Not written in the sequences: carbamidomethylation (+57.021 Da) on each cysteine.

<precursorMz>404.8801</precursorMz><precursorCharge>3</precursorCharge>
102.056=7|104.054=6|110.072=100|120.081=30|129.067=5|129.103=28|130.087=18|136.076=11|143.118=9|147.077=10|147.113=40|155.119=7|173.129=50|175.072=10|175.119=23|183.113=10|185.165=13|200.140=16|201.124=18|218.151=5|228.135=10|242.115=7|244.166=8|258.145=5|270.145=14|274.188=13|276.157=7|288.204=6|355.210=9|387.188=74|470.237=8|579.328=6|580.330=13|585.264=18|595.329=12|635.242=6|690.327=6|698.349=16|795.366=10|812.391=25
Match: LSSLNLDDHAK
ID confidence: confident
Mods: none | Formula: C51H85N15O19 | Calculated mass: 1211.6146 Da | Mass error: +3.2 ppm | Intensity explained: 60% | Bond coverage: 8 of 10 | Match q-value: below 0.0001 | From protein: Small ribosomal subunit protein mS35 (MRPS35, P82673) | Protein's organism: Homo sapiens
Peak identities: H immonium (110.07), y1-18 (129.10), y1-17 (130.09), int SS-28 (147.08), y1 (147.11), a2 (173.13), int SS (175.07), b2-18 (183.11), y2-18 (200.14), b2 (201.12), y2 (218.15), int LN (228.14), b3-18 (270.15), y3 (355.21), y4 (470.24), y5 (585.26), y6 (698.35), y7-17 (795.37), y7 (812.39)

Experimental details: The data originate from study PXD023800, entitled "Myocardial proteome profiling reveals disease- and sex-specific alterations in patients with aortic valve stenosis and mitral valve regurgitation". Sample from Homo sapiens. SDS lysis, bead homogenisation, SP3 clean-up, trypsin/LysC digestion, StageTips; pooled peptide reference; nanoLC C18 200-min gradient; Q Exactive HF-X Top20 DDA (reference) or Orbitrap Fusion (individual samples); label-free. Experimental condition: run type: pooled QC; method: Q Exactive HF-X, label-free data-dependent acquisition, unfractionated. Digestion was done with trypsin. Fragment ions were generated by HCD.